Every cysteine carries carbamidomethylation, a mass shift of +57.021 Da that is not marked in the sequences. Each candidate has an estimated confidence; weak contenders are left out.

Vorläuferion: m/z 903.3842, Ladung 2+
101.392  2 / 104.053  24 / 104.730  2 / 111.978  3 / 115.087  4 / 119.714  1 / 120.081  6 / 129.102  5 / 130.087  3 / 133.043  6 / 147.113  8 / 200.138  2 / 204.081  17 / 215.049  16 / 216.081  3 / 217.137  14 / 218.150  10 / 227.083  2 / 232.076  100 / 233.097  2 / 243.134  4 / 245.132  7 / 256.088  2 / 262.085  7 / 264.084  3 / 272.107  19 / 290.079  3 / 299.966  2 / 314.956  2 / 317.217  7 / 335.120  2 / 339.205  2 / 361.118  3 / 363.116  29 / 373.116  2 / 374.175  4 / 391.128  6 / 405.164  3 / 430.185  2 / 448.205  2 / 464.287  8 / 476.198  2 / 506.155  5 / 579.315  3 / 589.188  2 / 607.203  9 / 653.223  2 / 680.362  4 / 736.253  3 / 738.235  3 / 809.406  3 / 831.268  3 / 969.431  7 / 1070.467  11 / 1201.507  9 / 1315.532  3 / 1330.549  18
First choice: ACMIEMTCETDFVAK
Chance of being right: 0.99
Modified residues: only the fixed ones
Calculated mass: 1804.7504 Da
Error: +1.9 ppm
Cleavages seen: 13 of 14
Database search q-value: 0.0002
Protein: Elongation factor Ts (tsf, S6A8Y3)
Position in protein: 70-84
Precursor neutral mass: 1804.754 Da
What each peak is:
imm(M) 104.053
imm(F) 120.081
y(1)-H2O 129.102
y(1)-NH3 130.087
imm(C(cam)) 133.043
y(1) 147.113
y(2)-H2O 200.138
a(2) 204.081
int MI-CO 217.137
y(2) 218.150
b(2) 232.076
int MT 233.097
int IE 243.134
int MI 245.132
int TC 262.085
int CE 290.079
y(3) 317.217
a(3) 335.120
b(3) 363.116
int TCE-H2O 373.116
int MIE 374.175
int TCE 391.128
int CMI 405.164
a(4) 448.205
y(4) 464.287
b(4) 476.198
int CETD 506.155
y(5) 579.315
y(6) 680.362
y(7) 809.406
y(8) 969.431
y(9) 1070.467
y(10) 1201.507
y(11) 1330.549

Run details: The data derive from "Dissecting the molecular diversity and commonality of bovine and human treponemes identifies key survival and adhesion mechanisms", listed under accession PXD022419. Recorded for this sample: organism: Treponema pedis; material: cell pellet. Digested with trypsin. Instrument: Q Exactive.